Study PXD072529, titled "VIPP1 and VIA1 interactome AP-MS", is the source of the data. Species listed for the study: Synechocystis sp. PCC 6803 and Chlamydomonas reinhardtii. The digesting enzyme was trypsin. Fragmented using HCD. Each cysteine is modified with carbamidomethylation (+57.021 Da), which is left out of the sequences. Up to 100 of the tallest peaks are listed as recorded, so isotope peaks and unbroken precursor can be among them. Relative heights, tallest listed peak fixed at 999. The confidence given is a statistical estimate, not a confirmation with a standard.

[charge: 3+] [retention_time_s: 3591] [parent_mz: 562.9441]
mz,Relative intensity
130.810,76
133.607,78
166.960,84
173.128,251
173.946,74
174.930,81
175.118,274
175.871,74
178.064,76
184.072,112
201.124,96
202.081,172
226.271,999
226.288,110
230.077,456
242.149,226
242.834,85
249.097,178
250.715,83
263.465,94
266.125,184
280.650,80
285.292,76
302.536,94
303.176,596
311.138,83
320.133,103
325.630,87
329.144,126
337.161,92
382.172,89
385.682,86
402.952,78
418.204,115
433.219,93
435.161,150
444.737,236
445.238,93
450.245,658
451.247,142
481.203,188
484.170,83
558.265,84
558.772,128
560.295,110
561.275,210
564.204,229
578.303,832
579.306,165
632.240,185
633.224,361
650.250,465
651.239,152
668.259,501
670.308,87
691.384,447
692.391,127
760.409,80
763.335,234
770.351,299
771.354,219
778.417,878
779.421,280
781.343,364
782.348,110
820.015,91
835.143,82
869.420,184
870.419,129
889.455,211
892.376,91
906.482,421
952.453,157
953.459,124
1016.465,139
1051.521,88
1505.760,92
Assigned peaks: 175.118: y1 +R, 303.176: y3 +GA, 450.245: y4 +F, 578.303: y5 +Q, 691.384: y6 +L, 778.417: y7 +S, 906.482: y8 +Q, 266.125: b2 +QH, 337.161: b3 +A, 668.259: b6 +DES, 781.343: b7 +L, 433.219: y4-NH3, 561.275: y5-NH3, 760.409: y7-H2O, 889.455: y8-NH3, 444.737: y8-H2O^2, 249.097: b2-NH3, 320.133: b3-NH3, 435.161: b4-NH3, 650.250: b6-H2O, 651.239: b6-NH3, 325.630: b6-H2O^2, 763.335: b7-H2O, 382.172: b7-H2O^2, 892.376: b8-NH3, 173.128: internal-SL-CO, 201.124: internal-SL, 242.149: internal-LQ, 445.238: y8-H2O^2 isotope, 451.247: y4 isotope, 579.306: y5 isotope, 692.391: y6 isotope, 779.421: y7 isotope, 782.348: b7 isotope
Possible sequences:
  QHADESLQSLQFGAR	99%
Molecular formula: C71H111N23O25
Theoretical neutral mass: 1685.8121 Da
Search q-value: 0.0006
Precursor neutral mass: 1685.810 Da
Order taken from the database: Q1-H2, D4-S6, G13-A14